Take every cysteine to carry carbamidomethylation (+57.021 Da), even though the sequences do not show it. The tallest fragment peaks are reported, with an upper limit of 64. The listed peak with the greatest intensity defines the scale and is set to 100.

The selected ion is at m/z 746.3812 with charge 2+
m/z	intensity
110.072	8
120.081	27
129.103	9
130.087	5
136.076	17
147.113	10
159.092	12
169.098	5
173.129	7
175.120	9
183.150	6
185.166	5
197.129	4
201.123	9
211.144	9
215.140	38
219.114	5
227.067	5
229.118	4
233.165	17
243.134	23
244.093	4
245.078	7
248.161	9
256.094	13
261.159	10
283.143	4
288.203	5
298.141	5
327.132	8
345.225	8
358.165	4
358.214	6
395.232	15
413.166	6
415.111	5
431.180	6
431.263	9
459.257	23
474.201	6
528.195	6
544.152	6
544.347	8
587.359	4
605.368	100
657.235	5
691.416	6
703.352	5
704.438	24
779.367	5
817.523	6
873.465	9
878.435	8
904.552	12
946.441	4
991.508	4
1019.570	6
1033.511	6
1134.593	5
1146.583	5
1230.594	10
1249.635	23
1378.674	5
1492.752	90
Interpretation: IEDDDSIVPLFTK - 99%
Chemical formula: C67H106N14O24; Precursor error: -1.7 ppm; Bonds covered: 11 of 12; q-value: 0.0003; Source protein: U-box domain-containing protein (SMACR_04077, A0A8S8ZK50); Protein's organism: Sordaria macrospora; Neutral mass: 1490.748 Da; Residues the ladder does not order: P9-L10
Marked peaks: 605.368 -> y(5), 215.140 -> a(2), 120.081 -> imm. F, 704.438 -> y(6), 1249.635 -> y(11), 243.134 -> b(2), 233.165 -> internal LF-28, 395.232 -> y(3), 904.552 -> y(8), 147.113 -> y(1), 261.159 -> internal LF, 211.144 -> internal PL, 201.123 -> internal SI, 248.161 -> y(2), 129.103 -> y(1)-18, 173.129 -> internal SI-28, 245.078 -> internal ED, 1019.570 -> y(9), 183.150 -> internal PL-28, 358.214 -> internal PLF, 431.180 -> internal DDSI, 817.523 -> y(7), 1378.674 -> y(12), 130.087 -> y(1)-17, 657.235 -> b(6)-18, 1134.593 -> y(10), 227.067 -> internal ED-18, 587.359 -> y(5)-18, 197.129 -> internal VP, 358.165 -> b(3)

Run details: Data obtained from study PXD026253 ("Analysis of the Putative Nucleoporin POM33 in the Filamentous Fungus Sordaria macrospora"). Sample from Sordaria macrospora. Recorded for this sample: material: mycelium; medium: biomalt maize medium (BMM), liquid; time: 3 days growth; extract: anti-TagRFP-T pulldown, in-gel tryptic digest. The protease here was trypsin. Measurements were performed with Q Exactive HF as the instrument. Fragment m/z values are singly charged equivalents where a charge could be assigned, and as recorded otherwise.